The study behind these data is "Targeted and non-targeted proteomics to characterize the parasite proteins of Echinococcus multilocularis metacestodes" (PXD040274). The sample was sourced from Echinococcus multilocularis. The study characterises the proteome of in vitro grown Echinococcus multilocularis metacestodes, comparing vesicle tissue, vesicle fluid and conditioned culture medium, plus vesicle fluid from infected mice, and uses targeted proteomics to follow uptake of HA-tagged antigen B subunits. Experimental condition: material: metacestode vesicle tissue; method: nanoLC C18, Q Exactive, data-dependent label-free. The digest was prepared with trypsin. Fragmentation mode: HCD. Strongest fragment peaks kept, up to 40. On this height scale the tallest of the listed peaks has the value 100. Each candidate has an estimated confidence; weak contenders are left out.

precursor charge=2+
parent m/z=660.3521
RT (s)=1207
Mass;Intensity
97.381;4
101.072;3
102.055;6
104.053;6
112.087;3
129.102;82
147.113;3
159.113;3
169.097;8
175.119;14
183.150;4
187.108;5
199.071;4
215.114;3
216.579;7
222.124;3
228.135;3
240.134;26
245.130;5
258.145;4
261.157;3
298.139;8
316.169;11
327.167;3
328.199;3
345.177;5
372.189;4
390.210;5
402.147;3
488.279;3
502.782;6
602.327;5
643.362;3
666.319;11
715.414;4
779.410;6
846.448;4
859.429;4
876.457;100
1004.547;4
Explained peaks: 175.12 is y1, 390.21 is y3, 666.32 is y5, 779.41 is y6, 876.46 is y7, 1004.55 is y8, 502.78 is y8(2+), 187.11 is b2, 859.43 is y7-17, 169.10 is b2-18, 298.14 is b3-18, 159.11 is a2, 240.13 is int(EK-18), 258.15 is int(EK), 327.17 is int(SEK-18), 345.18 is int(SEK), 102.06 is imm(E), 112.09 is imm(R-17)
Suggested sequence: VSEKPIFETNR [high]
Monoisotopic mass: 1318.6881 Da; From protein: Calponin (A0A068Y8M5); Protein's organism: Echinococcus multilocularis